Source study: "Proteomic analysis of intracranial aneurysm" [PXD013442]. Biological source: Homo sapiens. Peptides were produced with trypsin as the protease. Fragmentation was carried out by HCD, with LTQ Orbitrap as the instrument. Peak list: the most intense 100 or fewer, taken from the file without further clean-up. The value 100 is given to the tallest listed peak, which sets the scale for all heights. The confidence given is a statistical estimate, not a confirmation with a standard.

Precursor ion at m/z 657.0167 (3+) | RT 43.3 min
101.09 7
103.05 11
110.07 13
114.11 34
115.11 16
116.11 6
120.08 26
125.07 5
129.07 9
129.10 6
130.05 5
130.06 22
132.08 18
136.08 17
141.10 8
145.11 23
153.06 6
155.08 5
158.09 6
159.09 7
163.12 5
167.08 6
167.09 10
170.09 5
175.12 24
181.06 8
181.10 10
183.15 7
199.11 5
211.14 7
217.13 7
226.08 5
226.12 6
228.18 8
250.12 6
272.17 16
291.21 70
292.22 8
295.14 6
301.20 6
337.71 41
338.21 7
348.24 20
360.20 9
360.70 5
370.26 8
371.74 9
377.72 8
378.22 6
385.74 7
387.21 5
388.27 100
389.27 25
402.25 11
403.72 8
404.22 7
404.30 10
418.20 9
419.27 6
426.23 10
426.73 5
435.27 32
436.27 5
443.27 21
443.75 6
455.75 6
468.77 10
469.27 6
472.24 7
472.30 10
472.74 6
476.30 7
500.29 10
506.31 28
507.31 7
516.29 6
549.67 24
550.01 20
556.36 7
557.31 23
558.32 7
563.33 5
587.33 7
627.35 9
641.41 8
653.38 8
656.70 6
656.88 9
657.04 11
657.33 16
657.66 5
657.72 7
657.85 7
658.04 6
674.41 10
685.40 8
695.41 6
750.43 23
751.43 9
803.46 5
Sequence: [iTRAQ4plex]-K[iTRAQ4plex]AADETWEPFASGK[iTRAQ4plex]
Certainty: 99%
Formula: C81[13C]9H137N20[15N]3O26; Monoisotopic mass: 1968.0318 Da; Explained intensity: 33%; Backbone bonds with an ion: 8 of 13; Species: Bos taurus; Order not shown by the fragments: K1-D4, T6-E8
Labelled peaks: 291.21 -> y1+; 337.71 -> b4++; 114.11 -> reporter ion; 435.27 -> y3+; 506.31 -> y4+; 120.08 -> immonium F; 145.11 -> intact tag; 750.43 -> y6+; 348.24 -> y2+; 115.11 -> reporter ion; 674.41 -> b4+; 751.43 -> y6+ isotope; 653.38 -> y5+; 292.22 -> y1+ isotope; 507.31 -> y4+ isotope; 338.21 -> b4++ isotope; 159.09 -> immonium W; 443.75 -> b6-H2O++; 116.11 -> reporter ion; 436.27 -> y3+ isotope; 803.46 -> b5+